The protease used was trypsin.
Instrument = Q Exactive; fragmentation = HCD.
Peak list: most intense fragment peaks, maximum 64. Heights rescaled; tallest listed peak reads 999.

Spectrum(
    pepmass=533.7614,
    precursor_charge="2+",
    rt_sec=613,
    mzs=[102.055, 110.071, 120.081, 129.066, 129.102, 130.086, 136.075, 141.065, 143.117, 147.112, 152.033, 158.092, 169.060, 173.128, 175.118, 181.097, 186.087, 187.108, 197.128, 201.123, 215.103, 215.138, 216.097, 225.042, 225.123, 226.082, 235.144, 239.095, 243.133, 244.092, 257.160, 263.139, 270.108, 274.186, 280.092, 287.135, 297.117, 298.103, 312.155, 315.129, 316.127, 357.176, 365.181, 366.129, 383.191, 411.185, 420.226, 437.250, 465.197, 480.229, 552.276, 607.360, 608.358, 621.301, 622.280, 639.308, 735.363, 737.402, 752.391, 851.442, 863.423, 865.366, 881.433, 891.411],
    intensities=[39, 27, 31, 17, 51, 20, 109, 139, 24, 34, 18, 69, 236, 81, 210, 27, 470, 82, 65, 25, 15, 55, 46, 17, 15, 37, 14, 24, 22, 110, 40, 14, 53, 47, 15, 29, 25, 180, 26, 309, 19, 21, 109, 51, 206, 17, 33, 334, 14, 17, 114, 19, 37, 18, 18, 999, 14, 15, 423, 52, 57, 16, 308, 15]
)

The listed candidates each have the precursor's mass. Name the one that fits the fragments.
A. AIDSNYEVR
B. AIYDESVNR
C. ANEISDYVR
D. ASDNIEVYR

Result: C, ANEISDYVR.

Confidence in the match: confident, 99%
Interpreted peaks: 639.308 y5, 186.087 b2, 752.391 y6, 437.250 y3, 315.129 b3, 881.433 y7, 169.060 b2-NH3, 175.118 y1, 298.103 b3-NH3, 552.276 y4, 244.092 int(NE), 136.075 imm(Y), 173.128 int(IS-CO), 158.092 a2, 863.423 y7-H2O, 215.138 int(EI-CO), 366.129 int(SDY), 274.186 y2, 216.097 int(NE-CO), 257.160 y2-NH3, 102.055 imm(E), 226.082 int(NE-H2O), 420.226 y3-NH3, 287.135 a3, 297.117 b3-H2O, 201.123 int(IS), 243.133 int(EI), 357.176 int(NEI), 621.301 y5-H2O, 622.280 y5-NH3, 411.185 b4-NH3, 225.123 int(EI-H2O), 263.139 int(YV), 735.363 y6-NH3, 465.197 int(SDYV), 235.144 int(YV-CO)